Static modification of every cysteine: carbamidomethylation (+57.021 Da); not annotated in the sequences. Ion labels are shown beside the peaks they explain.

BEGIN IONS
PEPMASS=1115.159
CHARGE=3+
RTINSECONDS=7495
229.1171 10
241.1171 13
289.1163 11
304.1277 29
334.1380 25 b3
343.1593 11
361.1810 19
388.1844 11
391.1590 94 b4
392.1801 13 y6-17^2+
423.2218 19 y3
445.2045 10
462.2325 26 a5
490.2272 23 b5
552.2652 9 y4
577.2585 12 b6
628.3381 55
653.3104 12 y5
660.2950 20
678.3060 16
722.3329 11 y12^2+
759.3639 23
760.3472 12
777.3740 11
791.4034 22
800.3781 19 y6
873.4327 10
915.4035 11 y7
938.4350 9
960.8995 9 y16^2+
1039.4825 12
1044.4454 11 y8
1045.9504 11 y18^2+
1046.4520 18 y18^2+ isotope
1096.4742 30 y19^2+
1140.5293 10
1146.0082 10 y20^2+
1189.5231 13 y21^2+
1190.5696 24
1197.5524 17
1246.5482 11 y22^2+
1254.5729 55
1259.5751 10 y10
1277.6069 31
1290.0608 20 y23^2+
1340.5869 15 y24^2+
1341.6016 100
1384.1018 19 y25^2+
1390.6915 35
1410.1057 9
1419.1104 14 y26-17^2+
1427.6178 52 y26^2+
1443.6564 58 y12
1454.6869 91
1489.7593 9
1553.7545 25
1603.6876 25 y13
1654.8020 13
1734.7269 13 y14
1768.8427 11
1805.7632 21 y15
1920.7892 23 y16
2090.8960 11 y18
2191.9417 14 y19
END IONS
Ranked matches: {"DAFGVSSTSNSVTGIDAMCPSSKEDFTEFEK": 0.99}
Modifications: only the fixed ones | Theoretical neutral mass: 3342.4544 Da | Matched intensity: 48% | Bonds covered: 23 of 30 | Precursor neutral mass: 3342.455 Da | Residues the ladder does not order: D1-F3, G14-I15, P20-S21, S22-K23, F29-K31
Further peaks fit a co-eluting peptide: DLYANTVLSGGTTM[Oxidation]YPGIADR, 2+, precursor 1116.04. Ions: b2 (229.1171), y3 (361.1810), y6 (628.3381), b6 (678.3060), b7 (777.3740), y7 (791.4034), y8 (938.4350), y9 (1039.4825), y10 (1140.5293), y11 (1197.5524), y12 (1254.5729), y13 (1341.6016), y14 (1454.6869), y15 (1553.7545), y16 (1654.8020), y17 (1768.8427)

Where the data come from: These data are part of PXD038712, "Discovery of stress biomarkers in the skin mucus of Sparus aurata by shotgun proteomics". Sample organism: Sparus aurata. Conditions of this sample: material: skin mucus; treatment: hypoxia. Digested with trypsin. Instrument of acquisition: Q Exactive.